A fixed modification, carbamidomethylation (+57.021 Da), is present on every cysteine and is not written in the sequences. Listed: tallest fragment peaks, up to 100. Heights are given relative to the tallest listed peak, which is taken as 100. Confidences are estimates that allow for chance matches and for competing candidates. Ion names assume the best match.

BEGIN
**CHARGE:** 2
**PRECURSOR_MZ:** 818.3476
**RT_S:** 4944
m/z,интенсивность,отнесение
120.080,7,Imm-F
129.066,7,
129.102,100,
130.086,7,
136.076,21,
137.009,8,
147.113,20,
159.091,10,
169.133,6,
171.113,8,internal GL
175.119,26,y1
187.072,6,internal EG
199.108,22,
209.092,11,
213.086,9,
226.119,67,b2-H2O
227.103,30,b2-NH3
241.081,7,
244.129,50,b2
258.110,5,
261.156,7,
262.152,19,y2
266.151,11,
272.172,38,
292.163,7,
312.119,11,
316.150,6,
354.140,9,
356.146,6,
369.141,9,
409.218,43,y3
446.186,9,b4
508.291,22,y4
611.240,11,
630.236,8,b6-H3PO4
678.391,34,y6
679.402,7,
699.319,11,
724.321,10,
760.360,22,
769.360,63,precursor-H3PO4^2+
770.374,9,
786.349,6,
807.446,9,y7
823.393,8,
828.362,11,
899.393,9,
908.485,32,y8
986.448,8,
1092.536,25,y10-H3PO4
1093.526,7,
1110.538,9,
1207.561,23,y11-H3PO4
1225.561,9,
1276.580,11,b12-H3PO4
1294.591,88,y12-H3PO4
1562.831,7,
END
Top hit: DKSDS(+79.97)DTEGLVFSR - fairly high; DKS(+79.97)DSDTEGLVFSR - very low
Elemental formula: C64H103N18O30P
Precursor mass error: -1.1 ppm
Matched intensity: 55%
Backbone bonds with an ion: 9 of 13

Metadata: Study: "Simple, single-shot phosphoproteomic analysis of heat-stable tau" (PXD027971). Species listed for the study: Macaca mulatta and Rattus norvegicus. Conditions of this sample: material: dorsolateral prefrontal cortex; time: 25.3 years of age; age group: aged; extract: heat-stable fraction, total lysate (unenriched). Protein digestion was performed with trypsin. The instrument used was Q Exactive.